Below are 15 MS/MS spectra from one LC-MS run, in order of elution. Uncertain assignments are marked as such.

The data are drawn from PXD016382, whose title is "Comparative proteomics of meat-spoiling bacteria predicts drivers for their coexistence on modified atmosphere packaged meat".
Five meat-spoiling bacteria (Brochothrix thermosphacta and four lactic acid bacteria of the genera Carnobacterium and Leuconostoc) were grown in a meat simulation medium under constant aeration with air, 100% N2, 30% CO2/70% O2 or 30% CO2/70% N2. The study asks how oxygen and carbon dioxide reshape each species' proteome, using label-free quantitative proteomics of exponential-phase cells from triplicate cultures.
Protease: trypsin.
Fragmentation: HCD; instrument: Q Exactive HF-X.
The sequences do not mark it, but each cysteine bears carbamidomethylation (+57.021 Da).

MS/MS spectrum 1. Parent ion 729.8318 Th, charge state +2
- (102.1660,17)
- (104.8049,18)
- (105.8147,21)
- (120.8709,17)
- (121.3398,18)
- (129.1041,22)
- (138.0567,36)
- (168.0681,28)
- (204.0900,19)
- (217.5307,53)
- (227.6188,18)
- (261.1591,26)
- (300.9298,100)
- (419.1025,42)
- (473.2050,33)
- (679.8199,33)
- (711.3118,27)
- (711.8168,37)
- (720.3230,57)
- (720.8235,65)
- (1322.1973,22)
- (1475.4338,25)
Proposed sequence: unidentified
Neutral mass: 1457.649 Da

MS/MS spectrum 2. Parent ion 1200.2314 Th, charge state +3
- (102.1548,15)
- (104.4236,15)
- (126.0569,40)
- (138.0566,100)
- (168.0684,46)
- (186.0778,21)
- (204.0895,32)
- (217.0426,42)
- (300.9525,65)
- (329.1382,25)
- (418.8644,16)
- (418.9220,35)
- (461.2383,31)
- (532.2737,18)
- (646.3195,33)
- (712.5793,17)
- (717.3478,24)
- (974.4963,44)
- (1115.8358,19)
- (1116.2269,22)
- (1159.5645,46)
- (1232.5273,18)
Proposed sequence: unidentified
Neutral mass: 3597.672 Da

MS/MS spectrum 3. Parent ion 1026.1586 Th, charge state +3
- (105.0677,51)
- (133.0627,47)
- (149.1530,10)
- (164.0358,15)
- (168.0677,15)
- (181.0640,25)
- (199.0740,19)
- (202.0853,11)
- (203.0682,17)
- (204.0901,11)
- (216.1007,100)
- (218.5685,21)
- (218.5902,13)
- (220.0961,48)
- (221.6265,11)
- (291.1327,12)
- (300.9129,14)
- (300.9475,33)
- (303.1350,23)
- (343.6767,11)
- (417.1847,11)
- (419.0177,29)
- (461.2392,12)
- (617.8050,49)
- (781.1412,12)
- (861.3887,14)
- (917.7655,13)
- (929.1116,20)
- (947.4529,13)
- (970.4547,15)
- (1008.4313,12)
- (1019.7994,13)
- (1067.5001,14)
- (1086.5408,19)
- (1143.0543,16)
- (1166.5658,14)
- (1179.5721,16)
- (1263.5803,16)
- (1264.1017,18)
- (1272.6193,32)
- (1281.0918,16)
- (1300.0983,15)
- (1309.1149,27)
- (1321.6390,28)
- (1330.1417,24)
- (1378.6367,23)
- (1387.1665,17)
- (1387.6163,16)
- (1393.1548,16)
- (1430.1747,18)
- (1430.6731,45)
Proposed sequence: unidentified
Neutral mass: 3075.454 Da

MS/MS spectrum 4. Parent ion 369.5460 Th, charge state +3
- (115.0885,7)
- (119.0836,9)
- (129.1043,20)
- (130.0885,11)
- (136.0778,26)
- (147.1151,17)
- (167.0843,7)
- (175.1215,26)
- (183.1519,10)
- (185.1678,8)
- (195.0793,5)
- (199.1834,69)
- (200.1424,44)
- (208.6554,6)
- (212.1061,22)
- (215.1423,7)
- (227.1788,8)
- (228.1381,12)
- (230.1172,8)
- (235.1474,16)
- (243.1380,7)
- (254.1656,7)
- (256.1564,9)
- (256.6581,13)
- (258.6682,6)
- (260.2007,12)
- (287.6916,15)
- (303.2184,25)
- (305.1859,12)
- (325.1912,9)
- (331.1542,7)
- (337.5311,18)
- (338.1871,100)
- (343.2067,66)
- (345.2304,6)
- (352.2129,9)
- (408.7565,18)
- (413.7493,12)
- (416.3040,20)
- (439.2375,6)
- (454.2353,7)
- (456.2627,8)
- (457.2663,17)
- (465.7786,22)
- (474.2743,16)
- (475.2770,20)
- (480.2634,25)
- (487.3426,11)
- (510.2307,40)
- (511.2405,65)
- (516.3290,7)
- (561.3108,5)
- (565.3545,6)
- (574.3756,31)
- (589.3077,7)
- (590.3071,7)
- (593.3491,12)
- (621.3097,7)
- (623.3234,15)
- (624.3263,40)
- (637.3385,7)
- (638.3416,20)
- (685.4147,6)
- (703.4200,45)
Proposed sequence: no confident match
Neutral mass: 1105.616 Da

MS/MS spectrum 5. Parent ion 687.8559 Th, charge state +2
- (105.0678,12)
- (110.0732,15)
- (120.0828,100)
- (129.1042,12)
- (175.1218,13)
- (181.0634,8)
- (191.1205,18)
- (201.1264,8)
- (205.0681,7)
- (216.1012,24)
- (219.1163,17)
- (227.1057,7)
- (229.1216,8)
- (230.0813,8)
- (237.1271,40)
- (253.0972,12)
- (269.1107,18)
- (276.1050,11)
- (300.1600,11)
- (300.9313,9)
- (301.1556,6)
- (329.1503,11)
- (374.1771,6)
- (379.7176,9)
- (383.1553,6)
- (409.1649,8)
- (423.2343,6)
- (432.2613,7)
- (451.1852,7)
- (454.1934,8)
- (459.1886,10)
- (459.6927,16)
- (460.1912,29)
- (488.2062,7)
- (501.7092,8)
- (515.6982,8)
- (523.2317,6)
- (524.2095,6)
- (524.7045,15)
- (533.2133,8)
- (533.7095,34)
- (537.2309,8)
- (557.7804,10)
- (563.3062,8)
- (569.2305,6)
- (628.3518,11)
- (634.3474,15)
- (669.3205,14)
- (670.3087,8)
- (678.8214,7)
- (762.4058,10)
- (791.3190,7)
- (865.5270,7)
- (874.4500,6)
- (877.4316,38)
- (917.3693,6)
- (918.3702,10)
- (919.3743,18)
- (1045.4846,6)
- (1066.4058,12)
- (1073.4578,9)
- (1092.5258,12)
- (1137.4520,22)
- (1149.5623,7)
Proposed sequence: no confident match
Neutral mass: 1373.697 Da

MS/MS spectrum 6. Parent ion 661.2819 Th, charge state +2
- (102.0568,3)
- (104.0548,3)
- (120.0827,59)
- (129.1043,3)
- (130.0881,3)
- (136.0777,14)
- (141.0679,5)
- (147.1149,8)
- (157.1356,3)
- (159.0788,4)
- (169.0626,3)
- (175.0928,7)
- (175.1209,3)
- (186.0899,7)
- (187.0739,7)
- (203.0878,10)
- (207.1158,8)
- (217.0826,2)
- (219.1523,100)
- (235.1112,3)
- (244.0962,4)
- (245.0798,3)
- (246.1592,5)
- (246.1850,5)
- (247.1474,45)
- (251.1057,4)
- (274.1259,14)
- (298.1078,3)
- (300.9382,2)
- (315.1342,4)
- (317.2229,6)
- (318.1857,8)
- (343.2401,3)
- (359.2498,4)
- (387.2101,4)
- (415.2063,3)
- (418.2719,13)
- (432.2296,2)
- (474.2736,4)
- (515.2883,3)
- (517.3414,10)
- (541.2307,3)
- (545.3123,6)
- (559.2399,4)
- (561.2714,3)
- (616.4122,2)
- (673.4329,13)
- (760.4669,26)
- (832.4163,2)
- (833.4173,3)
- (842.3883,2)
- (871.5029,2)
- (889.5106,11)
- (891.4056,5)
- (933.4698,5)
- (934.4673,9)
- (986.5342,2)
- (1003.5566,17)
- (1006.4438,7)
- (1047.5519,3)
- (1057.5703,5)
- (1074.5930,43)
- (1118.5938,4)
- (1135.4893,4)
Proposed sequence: no reliable match
Neutral mass: 1320.549 Da

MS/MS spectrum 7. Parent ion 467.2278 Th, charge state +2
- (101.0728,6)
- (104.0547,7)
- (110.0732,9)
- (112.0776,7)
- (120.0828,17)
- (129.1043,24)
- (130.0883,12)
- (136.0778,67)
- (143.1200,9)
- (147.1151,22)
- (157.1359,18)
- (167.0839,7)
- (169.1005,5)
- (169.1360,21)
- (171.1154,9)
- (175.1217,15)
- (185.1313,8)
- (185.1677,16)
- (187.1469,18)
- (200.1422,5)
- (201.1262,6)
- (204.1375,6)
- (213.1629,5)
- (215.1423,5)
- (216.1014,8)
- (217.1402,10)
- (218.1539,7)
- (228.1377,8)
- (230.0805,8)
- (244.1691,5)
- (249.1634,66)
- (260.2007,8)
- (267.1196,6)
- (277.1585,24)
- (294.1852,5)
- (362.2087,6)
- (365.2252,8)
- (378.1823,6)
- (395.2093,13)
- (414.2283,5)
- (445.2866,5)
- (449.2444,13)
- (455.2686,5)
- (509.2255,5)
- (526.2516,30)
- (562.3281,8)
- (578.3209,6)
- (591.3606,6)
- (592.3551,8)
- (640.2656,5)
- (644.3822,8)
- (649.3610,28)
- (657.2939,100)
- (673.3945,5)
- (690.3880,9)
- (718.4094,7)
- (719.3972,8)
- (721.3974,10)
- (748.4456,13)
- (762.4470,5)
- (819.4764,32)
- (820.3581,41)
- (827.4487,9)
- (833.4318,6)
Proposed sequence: IYMMGYR, probability 90%
Modified residues: none | Calculated mass: 932.4248 Da | Explained intensity: 43% | Neutral mass: 932.441 Da
Peaks accounted for:
y1	175.1217
y3	395.2093
y4	526.2516
y5	657.2939
y6	820.3581
b2	277.1585
y3-NH3	378.1823
y4-NH3	509.2255
y5-NH3	640.2656
a2	249.1634
imm(M)	104.0547
imm(Y)	136.0778
Further peaks fit a co-eluting peptide: LGISLSGTGK [z=2] - y1 147.1151, b2 171.1154, y2 204.1375, y4 362.2087, y5 449.2444, y6 562.3281, y7 649.3610, y8 762.4470

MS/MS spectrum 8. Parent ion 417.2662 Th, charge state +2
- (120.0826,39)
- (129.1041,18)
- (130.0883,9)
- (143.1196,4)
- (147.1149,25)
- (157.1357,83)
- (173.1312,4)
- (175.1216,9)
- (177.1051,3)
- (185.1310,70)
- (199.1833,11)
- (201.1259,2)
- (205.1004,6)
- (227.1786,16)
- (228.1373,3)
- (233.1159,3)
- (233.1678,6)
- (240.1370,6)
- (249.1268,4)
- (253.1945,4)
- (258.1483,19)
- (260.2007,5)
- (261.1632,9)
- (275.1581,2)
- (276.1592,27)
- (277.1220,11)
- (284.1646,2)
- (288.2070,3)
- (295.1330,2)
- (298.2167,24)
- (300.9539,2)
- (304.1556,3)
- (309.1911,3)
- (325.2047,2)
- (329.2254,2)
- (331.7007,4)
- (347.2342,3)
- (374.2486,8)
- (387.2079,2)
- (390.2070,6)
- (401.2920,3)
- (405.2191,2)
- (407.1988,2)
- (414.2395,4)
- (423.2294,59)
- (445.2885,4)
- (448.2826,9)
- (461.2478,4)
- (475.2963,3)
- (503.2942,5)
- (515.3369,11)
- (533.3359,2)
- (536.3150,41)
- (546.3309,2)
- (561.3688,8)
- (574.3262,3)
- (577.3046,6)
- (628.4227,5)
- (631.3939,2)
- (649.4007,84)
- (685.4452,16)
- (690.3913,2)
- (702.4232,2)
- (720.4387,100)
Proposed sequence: ALIEFIK, probability 60%
Neutral mass: 832.518 Da
Peaks accounted for:
y1	147.1149
y2	260.2007
y4	536.3150
y5	649.4007
y5^2	325.2047
b2	185.1310
b3	298.2167
b5	574.3262
y1-H2O	129.1041
y1-NH3	130.0883
y5-H2O	631.3939
a2	157.1357
int. LI-CO	199.1833
int. LI	227.1786
int. FI-CO	233.1678
int. EF-CO	249.1268
int. FI	261.1632
int. EF	277.1220
int. IEF	390.2070
int. LIEF	503.2942
imm(F)	120.0826
Further peaks fit a co-eluting peptide: FGLNIIR [z=2] - y1 175.1216, b2 205.1004, y2 288.2070, y3 401.2920, y4 515.3369, y5 628.4227, y6 685.4452

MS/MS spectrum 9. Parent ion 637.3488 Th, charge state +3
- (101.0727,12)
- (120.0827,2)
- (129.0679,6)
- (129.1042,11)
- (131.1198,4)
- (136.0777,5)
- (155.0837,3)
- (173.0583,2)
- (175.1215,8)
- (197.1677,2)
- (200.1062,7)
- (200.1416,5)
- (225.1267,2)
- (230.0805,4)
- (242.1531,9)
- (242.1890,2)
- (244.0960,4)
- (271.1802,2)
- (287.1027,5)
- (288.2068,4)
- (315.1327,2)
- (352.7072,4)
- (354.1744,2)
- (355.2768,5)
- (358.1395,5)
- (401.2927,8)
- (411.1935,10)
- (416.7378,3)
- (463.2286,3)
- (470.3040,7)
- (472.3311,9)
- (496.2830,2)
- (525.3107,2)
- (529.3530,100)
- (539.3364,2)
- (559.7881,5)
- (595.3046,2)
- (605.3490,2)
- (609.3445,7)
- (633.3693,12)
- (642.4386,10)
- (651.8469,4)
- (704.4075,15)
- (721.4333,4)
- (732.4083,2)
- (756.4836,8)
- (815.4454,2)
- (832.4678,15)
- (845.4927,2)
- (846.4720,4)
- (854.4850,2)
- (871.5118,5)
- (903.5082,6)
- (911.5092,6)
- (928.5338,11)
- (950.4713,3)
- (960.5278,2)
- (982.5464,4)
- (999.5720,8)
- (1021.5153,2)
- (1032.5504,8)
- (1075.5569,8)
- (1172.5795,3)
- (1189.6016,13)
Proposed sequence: unidentified
Neutral mass: 1909.025 Da

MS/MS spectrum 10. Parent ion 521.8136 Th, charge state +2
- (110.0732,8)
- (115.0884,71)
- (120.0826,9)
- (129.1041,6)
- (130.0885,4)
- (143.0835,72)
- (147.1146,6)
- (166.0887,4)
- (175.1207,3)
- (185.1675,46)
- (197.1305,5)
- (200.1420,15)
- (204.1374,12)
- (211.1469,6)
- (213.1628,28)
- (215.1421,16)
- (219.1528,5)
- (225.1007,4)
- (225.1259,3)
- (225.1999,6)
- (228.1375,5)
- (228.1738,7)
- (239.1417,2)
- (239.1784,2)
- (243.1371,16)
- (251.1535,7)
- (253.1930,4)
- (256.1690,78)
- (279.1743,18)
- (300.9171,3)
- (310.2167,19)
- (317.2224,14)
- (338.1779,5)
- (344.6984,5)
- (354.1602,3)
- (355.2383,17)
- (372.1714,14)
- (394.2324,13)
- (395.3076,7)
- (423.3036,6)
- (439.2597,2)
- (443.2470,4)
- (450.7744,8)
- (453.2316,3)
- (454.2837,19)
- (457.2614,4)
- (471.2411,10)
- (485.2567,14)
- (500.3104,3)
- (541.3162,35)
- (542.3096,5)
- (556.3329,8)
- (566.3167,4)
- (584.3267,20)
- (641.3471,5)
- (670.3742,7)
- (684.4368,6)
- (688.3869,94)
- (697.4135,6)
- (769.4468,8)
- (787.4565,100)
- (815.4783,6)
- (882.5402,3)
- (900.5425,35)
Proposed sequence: unassigned
Neutral mass: 1041.613 Da

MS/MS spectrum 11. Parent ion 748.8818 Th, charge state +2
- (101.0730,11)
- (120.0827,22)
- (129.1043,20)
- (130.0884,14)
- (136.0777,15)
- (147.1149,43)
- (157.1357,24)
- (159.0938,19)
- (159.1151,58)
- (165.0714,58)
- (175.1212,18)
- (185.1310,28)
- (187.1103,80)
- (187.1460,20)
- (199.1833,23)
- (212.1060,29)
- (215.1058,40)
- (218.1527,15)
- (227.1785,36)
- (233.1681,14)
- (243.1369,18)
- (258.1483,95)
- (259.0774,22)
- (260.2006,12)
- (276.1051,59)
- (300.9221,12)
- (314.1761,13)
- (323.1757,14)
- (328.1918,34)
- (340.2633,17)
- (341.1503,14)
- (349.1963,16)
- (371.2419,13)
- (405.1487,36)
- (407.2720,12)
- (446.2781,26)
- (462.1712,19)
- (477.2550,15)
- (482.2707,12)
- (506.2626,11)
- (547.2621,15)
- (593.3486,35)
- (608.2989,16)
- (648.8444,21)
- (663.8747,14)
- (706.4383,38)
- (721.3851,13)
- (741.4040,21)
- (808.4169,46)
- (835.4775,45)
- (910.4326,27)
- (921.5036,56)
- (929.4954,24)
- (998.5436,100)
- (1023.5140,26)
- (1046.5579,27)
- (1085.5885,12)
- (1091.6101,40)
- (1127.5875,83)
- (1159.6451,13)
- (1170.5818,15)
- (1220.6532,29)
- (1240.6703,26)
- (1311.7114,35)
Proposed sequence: M(+15.99)QEGILSLMQMAK via the M+1 peak, probability 90%
Modified residues: oxidation on M1 | Calculated mass: 1494.7244 Da | Explained intensity: 28% | Neutral mass: 1495.749 Da (M+1 peak)
Peaks accounted for:
y1	147.1149
y2	218.1527
y3	349.1963
y4	477.2550
y5	608.2989
y6	721.3851
y7	808.4169
y8	921.5036
y10	1091.6101
y11	1220.6532
b2	276.1051
b3	405.1487
b4	462.1712
y1-H2O	129.1043
y1-NH3	130.0884
b2-CH4SO	212.1060
b2-NH3	259.0774
b3-CH4SO	341.1503
imm(Q)	101.0730
Further peaks fit a co-eluting peptide: SVALEYELFTAVR [z=2] - y1 175.1212, b2 187.1103, b3 258.1483, y4 446.2781, y5 593.3486, y6 706.4383, y7 835.4775, y8 998.5436, y9 1127.5875, y10 1240.6703, y11 1311.7114

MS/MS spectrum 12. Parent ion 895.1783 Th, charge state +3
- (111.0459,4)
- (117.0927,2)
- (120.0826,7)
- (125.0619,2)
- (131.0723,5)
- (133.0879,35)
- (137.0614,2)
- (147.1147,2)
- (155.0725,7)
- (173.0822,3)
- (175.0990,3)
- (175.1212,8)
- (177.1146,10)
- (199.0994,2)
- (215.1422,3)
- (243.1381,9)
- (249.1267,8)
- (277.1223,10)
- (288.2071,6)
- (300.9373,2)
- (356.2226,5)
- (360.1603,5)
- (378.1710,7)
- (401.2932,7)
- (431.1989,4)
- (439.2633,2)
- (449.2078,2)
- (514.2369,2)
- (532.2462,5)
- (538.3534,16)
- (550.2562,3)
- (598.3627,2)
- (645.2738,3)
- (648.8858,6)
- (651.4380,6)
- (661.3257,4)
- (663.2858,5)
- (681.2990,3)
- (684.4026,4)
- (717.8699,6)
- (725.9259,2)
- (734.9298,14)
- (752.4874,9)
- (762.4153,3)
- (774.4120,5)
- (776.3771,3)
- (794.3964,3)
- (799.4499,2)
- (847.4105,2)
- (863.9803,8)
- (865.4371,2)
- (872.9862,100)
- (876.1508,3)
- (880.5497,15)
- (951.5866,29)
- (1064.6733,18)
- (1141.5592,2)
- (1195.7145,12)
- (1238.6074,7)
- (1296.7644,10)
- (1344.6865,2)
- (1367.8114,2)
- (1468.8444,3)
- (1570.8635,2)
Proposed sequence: unassigned
Neutral mass: 2682.513 Da

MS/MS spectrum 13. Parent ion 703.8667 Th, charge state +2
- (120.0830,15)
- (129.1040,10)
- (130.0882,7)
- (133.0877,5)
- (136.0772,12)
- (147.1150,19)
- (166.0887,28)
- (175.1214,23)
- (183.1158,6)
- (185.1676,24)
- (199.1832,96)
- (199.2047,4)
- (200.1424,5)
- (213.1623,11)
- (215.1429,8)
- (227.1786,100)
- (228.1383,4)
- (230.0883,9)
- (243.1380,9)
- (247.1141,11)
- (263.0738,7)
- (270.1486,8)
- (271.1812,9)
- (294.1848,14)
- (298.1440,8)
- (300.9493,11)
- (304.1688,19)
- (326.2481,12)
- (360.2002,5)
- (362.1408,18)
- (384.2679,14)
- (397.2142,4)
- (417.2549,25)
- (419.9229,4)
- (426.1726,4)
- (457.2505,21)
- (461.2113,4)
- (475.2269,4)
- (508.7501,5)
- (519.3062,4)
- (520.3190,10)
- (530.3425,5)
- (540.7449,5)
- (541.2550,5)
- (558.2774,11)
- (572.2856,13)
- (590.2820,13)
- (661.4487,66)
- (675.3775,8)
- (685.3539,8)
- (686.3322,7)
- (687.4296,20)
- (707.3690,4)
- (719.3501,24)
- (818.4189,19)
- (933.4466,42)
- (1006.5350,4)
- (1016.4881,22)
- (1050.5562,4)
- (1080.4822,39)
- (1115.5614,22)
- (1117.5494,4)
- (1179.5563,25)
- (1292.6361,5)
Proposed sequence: unidentified
Neutral mass: 1405.719 Da

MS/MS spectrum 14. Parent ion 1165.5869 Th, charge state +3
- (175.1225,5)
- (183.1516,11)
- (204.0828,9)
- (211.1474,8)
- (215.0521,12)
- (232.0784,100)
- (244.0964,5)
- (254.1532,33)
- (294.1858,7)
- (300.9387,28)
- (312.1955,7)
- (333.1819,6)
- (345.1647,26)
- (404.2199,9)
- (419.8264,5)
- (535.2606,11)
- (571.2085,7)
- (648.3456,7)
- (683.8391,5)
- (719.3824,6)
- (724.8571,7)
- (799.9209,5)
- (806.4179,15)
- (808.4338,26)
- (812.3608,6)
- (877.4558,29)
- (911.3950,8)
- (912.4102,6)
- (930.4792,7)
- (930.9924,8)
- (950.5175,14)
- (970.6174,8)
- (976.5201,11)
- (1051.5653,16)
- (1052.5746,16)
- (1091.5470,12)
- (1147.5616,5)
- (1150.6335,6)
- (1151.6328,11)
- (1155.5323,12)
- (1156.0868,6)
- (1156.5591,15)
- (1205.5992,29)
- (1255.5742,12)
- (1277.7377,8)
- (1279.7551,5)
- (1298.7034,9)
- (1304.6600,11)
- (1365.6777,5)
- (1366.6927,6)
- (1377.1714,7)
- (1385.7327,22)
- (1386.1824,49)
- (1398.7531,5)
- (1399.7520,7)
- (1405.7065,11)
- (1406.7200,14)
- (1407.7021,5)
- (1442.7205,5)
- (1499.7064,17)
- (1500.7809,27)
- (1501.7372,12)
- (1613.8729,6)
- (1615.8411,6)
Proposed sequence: no peptide assigned
Neutral mass: 3493.739 Da

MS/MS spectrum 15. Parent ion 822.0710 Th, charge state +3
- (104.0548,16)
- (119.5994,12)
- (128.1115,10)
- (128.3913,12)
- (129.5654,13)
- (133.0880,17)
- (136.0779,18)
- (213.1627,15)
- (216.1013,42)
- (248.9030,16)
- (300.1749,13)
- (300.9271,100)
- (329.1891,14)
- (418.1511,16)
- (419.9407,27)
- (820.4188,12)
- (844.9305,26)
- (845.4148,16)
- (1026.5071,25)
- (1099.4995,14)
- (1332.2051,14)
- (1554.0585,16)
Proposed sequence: unassigned
Neutral mass: 2463.191 Da